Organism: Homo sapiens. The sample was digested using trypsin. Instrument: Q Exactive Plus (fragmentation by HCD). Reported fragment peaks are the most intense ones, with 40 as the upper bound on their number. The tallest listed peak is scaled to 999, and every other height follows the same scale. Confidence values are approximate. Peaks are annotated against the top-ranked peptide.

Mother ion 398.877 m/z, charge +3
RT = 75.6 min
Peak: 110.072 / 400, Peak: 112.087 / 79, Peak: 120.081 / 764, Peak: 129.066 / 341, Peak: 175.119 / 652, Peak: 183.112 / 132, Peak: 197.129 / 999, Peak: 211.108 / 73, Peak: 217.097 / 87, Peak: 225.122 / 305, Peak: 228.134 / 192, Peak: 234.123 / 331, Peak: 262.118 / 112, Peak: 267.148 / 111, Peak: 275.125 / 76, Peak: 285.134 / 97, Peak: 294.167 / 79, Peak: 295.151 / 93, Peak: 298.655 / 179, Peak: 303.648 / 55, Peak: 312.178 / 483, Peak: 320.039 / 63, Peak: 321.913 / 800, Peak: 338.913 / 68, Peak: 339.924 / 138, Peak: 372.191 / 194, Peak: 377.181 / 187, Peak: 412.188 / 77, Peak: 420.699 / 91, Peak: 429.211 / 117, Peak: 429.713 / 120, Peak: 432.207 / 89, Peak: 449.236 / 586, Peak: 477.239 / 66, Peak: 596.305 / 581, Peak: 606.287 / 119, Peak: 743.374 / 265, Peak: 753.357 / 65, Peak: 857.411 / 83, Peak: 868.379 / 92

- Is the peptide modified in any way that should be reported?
  Yes, the following: cyclisation to pyroglutamate on the N-terminus.

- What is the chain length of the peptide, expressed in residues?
  9 residues.

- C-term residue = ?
  Arginine, R.

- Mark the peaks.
  imm(H) at 110.07; imm(R-NH3) at 112.09; imm(F) at 120.08; y1 at 175.12; a2 at 197.13; b2 at 225.12; internal LN at 228.13; internal NF-CO at 234.12; internal NF at 262.12; internal HH at 275.13; internal FH at 285.13; y2-H2O at 294.17; y2-NH3 at 295.15; y4^2 at 298.66; y2 at 312.18; y5^2 at 372.19; y6-NH3^2 at 420.70; y6^2 at 429.21; y6^2+i at 429.71; y3-NH3 at 432.21; y3 at 449.24; y7-NH3^2 at 477.24; y4 at 596.31; y5 at 743.37; y6 at 857.41

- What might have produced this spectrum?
  (pyro)-QILNFFHHR - confident